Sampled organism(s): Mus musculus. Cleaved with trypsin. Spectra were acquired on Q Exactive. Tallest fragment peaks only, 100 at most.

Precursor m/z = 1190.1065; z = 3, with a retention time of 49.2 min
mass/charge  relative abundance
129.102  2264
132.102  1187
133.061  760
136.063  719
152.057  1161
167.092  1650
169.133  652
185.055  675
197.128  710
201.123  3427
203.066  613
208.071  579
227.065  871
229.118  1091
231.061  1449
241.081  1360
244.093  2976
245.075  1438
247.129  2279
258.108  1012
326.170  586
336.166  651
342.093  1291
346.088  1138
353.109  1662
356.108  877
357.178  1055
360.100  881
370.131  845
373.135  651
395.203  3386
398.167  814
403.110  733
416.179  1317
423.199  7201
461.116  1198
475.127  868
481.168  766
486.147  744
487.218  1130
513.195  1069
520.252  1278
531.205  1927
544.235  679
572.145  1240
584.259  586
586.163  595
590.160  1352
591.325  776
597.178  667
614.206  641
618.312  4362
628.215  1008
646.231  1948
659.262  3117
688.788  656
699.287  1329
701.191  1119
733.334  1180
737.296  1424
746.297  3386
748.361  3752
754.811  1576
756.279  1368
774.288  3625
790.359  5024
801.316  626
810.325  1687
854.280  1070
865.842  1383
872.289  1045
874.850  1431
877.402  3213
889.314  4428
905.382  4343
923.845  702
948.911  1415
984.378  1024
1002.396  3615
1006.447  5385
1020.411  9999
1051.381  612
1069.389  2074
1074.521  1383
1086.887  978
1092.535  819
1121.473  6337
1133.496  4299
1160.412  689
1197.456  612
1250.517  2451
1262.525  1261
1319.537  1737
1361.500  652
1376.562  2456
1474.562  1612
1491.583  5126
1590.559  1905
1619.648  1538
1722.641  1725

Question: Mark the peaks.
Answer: y1 (132.10) | internal-PV-CO (169.13) | internal-PV (197.13) | a2 (201.12) | internal-DD-CO (203.07) | internal-ED-H2O (227.07) | b2 (229.12) | internal-DD (231.06) | internal-DQ (244.09) | internal-ED (245.08) | y2 (247.13) | internal-QE (258.11) | internal-PVE (326.17) | internal-DDD (346.09) | y3-H2O (357.18) | internal-DQE (373.14) | a4 (395.20) | internal-DDGD (403.11) | internal-DGDK (416.18) | b4 (423.20) | internal-DDDD (461.12) | internal-EDDD (475.13) | internal-DKDQ (487.22) | b5 (520.25) | internal-PVEEE (584.26) | y5 (618.31) | b13-H3PO4^2 (688.79) | internal-PVEEED (699.29) | y6 (733.33) | b14-H3PO4^2 (746.30) | b7 (748.36) | y7 (790.36) | b15-H3PO4^2 (810.33) | b16-H3PO4^2 (874.85) | b8 (877.40) | y8 (905.38) | y9-H2O (1002.40) | b9 (1006.45) | y9 (1020.41) | b10 (1121.47) | y10 (1133.50) | b11 (1250.52) | b12-H3PO4 (1319.54) | b13-H3PO4 (1376.56) | b14-H3PO4 (1491.58) | b15-H3PO4 (1619.65) | y15 (1722.64)

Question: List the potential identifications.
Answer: DLGHPVEEEDES(+79.97)GDQEDDDDEIDDGDKDQDI
Probability: 0.99

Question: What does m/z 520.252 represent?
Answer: That peak, m/z 520.252, is b5: the first 5 residues (DLGHP), charge 1+.

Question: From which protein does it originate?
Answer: General vesicular transport factor p115 (Uso1, Q9Z1Z0), residues 929 to 959.

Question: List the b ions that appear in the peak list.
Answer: b2, b4, b5, b7, b8, b9, b10 and b11.